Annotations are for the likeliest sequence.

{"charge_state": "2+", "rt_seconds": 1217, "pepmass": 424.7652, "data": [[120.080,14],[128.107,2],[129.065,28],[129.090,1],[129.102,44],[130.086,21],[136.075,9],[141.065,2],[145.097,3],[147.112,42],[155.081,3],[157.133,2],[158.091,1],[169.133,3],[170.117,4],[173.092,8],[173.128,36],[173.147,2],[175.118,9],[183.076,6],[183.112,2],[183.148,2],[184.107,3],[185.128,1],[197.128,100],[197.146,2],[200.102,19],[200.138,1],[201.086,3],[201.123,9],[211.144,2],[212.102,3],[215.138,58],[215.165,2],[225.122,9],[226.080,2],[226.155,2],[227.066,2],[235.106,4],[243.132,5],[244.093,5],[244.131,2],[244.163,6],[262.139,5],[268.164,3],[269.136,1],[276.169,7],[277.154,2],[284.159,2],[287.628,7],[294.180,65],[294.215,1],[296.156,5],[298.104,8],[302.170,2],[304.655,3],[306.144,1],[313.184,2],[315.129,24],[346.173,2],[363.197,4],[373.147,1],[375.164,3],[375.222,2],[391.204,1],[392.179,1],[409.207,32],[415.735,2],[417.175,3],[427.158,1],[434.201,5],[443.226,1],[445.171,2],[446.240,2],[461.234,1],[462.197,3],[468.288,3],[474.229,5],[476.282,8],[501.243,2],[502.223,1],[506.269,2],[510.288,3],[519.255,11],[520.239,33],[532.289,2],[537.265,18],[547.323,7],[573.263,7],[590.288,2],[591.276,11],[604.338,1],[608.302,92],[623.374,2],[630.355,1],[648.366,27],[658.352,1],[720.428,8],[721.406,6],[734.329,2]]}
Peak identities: 129.102 is y1-H2O+; 130.086 is y1-NH3+; 136.075 is Y immonium; 147.112 is y1+; 226.155 is b2+; 510.288 is y4+; 623.374 is y5+; 720.428 is y6+
Putative peptide: KPLYSLK (tentative, 60%) or none of these (tentative, 40%)

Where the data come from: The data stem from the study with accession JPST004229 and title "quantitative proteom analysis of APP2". Organism(s): Arabidopsis thaliana. Proteins were digested with trypsin. Instrument: Orbitrap Exploris 480, HCD.